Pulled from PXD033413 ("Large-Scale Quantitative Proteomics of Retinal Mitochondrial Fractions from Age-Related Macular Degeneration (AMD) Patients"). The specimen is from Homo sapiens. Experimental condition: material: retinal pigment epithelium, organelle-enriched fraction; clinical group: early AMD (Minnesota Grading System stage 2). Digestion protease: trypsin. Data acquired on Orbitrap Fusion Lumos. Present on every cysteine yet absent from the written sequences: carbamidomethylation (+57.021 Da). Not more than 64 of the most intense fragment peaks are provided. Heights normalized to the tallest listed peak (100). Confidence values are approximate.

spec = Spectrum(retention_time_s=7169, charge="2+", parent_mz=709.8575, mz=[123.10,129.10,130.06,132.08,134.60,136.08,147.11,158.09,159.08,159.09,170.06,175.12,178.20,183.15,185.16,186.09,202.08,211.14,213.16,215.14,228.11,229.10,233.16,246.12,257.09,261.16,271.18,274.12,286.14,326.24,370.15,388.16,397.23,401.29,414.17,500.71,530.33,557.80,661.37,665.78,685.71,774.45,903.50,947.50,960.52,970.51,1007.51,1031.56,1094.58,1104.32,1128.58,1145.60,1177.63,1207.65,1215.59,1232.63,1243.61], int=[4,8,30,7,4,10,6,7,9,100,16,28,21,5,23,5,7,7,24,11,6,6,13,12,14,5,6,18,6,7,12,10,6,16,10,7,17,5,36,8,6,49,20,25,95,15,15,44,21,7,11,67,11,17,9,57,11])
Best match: WSNAGELMELIR
Match probability: 0.99
Mods: none; Theoretical neutral mass: 1417.7024 Da; Error: -1.4 ppm; Bond coverage: 10 of 11; Protein: Translation initiation factor eIF2B subunit beta (EIF2B2, P49770); Taxon: Homo sapiens; Stretches of unproven order: none
Labelled peaks: y1-NH3 158.09, imm W 159.09, y1 175.12, internal-NA 186.09, internal-SN 202.08, a2 246.12, y2-NH3 271.18, b2 274.12, b3-H2O 370.15, b3 388.16, y3 401.29, y4 530.33, y5 661.37, y6 774.45, y7 903.50, y8 960.52, y9 1031.56, y10-NH3 1128.58, y10 1145.60, y11 1232.63